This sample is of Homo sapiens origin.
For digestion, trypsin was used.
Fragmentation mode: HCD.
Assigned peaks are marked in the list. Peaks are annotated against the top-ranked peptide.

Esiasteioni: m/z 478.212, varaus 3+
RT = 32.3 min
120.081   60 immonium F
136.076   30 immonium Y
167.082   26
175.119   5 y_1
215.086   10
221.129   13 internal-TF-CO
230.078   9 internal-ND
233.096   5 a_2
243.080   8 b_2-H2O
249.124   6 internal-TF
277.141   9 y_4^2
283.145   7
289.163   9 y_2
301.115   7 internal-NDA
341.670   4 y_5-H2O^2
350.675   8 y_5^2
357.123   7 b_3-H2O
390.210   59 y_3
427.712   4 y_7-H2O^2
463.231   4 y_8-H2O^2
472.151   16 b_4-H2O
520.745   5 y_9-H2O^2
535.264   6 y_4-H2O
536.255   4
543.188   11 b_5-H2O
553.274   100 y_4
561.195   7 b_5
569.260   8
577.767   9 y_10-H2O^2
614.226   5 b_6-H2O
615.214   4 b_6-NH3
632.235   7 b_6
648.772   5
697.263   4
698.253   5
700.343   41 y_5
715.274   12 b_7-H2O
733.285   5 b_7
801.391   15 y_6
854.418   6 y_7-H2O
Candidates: {"EMNDAATFYTNR": "99%"}
Molecular formula: C60H89N17O22S | Calculated monoisotopic mass: 1431.6089 Da | Backbone bonds with an ion: 7 of 11 | From protein: Adenylyl cyclase-associated protein 2 (CAP2, P40123)